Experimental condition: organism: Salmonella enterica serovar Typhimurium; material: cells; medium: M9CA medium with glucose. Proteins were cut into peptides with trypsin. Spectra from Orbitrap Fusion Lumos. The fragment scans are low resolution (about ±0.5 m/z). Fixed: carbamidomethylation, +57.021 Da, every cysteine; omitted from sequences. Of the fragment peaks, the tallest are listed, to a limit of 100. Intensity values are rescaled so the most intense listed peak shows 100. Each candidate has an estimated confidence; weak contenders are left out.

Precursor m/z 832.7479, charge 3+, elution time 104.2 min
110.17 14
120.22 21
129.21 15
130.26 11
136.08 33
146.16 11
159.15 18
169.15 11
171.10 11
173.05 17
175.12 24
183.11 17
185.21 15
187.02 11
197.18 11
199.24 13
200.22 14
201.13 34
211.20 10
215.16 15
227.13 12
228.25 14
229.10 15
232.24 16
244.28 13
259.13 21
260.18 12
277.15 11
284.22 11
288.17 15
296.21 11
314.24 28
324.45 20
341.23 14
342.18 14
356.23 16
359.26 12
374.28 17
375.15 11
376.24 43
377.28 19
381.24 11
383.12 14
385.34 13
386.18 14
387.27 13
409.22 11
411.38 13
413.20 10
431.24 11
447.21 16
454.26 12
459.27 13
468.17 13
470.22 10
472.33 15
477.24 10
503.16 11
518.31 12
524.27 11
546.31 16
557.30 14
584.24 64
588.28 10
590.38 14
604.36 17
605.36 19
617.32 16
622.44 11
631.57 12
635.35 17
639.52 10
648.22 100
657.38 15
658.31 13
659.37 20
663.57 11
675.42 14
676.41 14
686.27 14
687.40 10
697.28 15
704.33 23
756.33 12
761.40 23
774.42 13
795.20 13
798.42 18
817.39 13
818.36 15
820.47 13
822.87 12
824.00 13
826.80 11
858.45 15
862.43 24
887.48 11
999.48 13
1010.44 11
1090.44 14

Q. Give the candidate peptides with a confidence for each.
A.
#1 EALYSAPYDAVILDLTLPGM[Oxidation]DGR (prob. 0.99)

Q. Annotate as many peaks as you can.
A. immonium Y 136.08, y1 175.12, b2-H2O 183.11, b2 201.13, y2-NH3 215.16, y2 232.24, b3-H2O 296.21, b3 314.24, b4-H2O 459.27, b4 477.24, b6-H2O 617.32, b6 635.35, y6 648.22, y7 761.40, y8 862.43, b9 1010.44

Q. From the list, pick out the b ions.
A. b2, b3, b4, b6 and b9.

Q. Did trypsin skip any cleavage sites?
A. Missed sites: 0.